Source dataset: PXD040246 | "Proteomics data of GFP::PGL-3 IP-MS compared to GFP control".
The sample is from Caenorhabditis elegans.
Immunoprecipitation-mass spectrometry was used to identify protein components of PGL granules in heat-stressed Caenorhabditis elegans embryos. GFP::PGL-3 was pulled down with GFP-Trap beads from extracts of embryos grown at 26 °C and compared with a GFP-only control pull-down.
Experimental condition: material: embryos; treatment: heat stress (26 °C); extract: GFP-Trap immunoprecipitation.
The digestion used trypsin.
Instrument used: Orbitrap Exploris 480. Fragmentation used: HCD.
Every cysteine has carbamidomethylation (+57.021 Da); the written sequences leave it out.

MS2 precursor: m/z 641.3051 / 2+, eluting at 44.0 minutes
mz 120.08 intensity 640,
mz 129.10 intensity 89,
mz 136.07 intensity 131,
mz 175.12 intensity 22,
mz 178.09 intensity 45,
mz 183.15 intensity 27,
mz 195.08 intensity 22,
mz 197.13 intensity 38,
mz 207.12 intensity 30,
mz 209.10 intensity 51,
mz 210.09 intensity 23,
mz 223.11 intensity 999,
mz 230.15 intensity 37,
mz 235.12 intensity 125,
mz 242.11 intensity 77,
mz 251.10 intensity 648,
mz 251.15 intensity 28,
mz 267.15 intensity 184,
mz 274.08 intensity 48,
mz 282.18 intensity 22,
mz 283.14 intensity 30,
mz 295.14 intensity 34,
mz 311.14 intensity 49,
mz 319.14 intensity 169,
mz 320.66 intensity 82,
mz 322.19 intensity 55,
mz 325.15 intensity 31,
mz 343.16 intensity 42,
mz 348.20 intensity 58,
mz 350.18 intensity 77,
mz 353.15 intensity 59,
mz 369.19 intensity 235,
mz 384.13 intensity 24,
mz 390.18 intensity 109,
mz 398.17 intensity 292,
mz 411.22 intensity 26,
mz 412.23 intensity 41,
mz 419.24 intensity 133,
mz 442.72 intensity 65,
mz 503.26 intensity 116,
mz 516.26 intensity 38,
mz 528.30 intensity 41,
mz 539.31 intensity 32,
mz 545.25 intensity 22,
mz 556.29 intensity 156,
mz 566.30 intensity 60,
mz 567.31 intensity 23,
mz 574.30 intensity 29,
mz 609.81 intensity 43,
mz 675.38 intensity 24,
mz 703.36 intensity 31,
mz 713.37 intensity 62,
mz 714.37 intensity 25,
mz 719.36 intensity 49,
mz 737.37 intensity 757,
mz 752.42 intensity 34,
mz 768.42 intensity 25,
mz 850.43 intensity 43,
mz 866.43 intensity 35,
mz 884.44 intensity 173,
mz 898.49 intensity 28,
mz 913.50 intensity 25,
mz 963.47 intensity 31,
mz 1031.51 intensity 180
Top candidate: SYFFPHLAHY
Conf.: almost certain, 99%
Mods: none; Formula: C65H80N14O14; Monoisotopic mass: 1280.5978 Da; Explained intensity: 80%; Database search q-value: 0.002; Neutral mass: 1280.596 Da; Peptide ends: one end was not made by the enzyme; Order not fixed by the main ion series: S1-Y2, H9-Y10
Identified fragments: y2 319.14, y3 390.18, y4 503.26, y5^2 320.66, y6 737.37, y6^2 369.19, y7 884.44, y7^2 442.72, y8 1031.51, y8^2 516.26, b2 251.10, b3 398.17, b8 963.47, a2 223.11, internal-PH-28 207.12, internal-AH 209.10, internal-PH 235.12, internal-HL 251.15, internal-FF-28 267.15, internal-YF-28 283.14, internal-FF 295.14, internal-YF 311.14, internal-HLA 322.19, internal-PHL 348.20, internal-PHLA 419.24, internal-PHLAH 556.29, F immonium 120.08, Y immonium 136.07